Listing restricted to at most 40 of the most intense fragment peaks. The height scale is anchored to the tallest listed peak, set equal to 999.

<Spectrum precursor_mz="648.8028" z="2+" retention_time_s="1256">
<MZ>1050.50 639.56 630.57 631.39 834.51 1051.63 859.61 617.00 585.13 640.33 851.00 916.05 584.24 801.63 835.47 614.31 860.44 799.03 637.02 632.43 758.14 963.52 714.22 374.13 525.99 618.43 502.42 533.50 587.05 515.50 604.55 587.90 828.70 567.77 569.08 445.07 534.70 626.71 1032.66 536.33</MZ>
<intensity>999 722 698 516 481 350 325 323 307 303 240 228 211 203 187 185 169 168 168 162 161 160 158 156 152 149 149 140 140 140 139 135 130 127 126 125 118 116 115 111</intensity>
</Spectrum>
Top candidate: VM(ox)SEGFQQAQR, confident
Mods: oxidation on M2
Elemental formula: C53H85N17O19S
Theoretical neutral mass: 1295.5928 Da
Precursor mass error: -1.4 ppm
Share of listed intensity explained: 42%
Cleavages seen: 6 of 10
Explained peaks: 374.13 is y3+, 502.42 is y4+, 525.99 is y9++, 630.57 is y5+, 639.56 is p-H2O++, 834.51 is y7+, 835.47 is y7+ 13C, 963.52 is y8+, 1050.50 is y9+, 1051.63 is y9+ 13C

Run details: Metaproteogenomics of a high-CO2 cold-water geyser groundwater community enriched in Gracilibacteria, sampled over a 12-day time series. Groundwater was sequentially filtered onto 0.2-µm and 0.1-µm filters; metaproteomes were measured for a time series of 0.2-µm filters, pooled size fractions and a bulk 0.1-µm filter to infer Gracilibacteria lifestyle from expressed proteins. Filter protein extraction (SDS, sonication, TCA precipitation), SDS-PAGE with ten gel slices per lane, in-gel trypsin digestion; C18 nanoLC (82 min gradient) on LTQ Orbitrap Elite, CID top 20 DDA. Recorded for this sample: organism: groundwater microbial community; material: filtered groundwater biomass; setting: high-CO2 cold-water geyser groundwater; extract: SDS protein extract, in-gel tryptic digest. Proteins were cut into peptides with trypsin. Recorded with CID fragmentation (instrument: LTQ Orbitrap Elite). Expect fragment mass errors of up to 0.5 m/z.